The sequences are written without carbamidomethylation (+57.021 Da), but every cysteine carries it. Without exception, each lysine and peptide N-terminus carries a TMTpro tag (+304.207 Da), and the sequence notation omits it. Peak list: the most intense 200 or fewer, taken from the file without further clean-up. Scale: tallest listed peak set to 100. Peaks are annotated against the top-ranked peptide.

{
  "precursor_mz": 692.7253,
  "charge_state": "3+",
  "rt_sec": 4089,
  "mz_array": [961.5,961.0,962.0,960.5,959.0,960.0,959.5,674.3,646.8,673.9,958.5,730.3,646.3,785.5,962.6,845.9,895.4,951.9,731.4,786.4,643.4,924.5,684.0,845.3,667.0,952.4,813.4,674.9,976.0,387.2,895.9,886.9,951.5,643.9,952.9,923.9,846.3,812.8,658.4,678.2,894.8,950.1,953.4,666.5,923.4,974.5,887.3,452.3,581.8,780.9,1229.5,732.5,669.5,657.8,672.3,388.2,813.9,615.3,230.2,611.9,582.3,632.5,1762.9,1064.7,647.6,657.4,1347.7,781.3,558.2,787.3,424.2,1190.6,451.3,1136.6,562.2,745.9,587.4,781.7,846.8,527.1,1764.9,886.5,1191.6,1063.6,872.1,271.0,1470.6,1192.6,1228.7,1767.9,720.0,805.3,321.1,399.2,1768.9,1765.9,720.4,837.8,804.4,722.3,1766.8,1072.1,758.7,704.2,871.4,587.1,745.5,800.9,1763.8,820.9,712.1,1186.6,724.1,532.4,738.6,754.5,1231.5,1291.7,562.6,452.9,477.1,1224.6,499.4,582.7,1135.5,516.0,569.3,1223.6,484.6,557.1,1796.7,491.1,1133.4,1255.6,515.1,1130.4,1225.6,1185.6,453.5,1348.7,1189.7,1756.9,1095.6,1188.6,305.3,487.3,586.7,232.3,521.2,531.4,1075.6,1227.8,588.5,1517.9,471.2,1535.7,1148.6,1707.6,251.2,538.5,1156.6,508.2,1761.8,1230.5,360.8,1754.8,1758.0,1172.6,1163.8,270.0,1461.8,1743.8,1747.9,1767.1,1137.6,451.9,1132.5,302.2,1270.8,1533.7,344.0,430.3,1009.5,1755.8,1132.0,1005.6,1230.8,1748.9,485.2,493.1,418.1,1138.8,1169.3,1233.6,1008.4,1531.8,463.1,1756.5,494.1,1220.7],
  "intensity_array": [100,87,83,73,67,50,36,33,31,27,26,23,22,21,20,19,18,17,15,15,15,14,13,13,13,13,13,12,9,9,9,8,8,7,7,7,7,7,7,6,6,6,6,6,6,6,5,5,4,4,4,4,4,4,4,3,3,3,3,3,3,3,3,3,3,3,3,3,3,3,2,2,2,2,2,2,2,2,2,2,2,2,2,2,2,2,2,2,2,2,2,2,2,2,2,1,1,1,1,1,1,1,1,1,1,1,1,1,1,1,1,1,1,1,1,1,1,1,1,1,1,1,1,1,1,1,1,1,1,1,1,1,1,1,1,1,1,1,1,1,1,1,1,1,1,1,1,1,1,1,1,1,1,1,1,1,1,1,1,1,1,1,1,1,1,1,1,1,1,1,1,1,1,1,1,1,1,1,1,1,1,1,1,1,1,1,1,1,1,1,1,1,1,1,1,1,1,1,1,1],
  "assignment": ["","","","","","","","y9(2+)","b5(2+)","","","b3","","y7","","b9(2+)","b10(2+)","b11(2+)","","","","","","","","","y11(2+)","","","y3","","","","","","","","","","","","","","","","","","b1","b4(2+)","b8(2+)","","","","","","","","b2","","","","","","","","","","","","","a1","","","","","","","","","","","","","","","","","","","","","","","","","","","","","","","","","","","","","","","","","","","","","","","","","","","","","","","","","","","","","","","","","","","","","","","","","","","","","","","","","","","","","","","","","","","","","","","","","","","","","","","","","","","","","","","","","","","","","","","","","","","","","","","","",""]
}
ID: FYDKEPTAEVLR, 0.90
Chemical formula: C83[13C]14H152N18[15N]4O27; Calculated monoisotopic mass: 2075.1548 Da; Precursor mass error: -0.4 ppm; Share of listed intensity explained: 16%; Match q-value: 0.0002; Source protein: 1-acyl-sn-glycerol-3-phosphate acyltransferase (KY5_5736, A0A291QGZ5); Measured neutral mass: 2075.154 Da; Stretches of unproven order: P6-A8

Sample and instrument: Source organism: Streptomyces formicae. Conditions of this sample: material: whole-cell biomass; medium: SFM agar; time: 5 days growth. Cleaved with trypsin. The mass spectrometer used was Orbitrap Eclipse, with CID as the fragmentation method. Fragments were measured at unit resolution, so match them within 0.5 m/z.